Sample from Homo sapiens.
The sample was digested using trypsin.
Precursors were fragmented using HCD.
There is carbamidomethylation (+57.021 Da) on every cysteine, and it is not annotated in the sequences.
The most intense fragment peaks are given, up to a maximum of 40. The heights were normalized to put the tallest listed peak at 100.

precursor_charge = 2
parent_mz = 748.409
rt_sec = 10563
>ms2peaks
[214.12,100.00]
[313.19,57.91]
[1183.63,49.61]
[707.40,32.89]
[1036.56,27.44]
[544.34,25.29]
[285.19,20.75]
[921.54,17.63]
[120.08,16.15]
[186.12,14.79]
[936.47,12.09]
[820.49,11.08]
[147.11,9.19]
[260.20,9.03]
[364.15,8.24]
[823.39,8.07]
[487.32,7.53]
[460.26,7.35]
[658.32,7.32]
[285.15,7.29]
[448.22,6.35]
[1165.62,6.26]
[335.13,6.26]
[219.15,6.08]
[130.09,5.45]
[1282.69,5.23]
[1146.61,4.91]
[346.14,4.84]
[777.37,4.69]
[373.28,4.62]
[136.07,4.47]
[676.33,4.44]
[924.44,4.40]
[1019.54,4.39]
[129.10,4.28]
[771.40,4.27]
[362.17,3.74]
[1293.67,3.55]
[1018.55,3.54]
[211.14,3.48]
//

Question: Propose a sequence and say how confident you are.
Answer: [+43.0058]-GLVFDTLYGNLLK [secure]

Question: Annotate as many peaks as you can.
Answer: immonium F = 120.08, y1-18 = 129.10, y1-17 = 130.09, immonium Y = 136.07, y1 = 147.11, a2 = 186.12, b2 = 214.12, y2 = 260.20, int. GNL = 285.15, a3 = 285.19, b3 = 313.19, int. YGN = 335.13, int. FDT-18 = 346.14, int. VFD = 362.17, int. FDT = 364.15, y3 = 373.28, int. LYGN = 448.22, b4 = 460.26, y4 = 487.32, y5 = 544.34, b6-18 = 658.32, b6 = 676.33, y6 = 707.40, b7-18 = 771.40, y7 = 820.49, y8 = 921.54, y9-18 = 1018.55, y9-17 = 1019.54, y9 = 1036.56, y10-18 = 1165.62, y10 = 1183.63, y11 = 1282.69

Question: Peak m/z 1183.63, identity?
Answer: m/z 1183.63 is identified as y10, representing the last 10 residues (FDTLYGNLLK), charge 1+.

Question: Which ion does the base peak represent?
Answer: The peak at m/z 214.12 is b2: the first 2 residues (GL), charge 1+.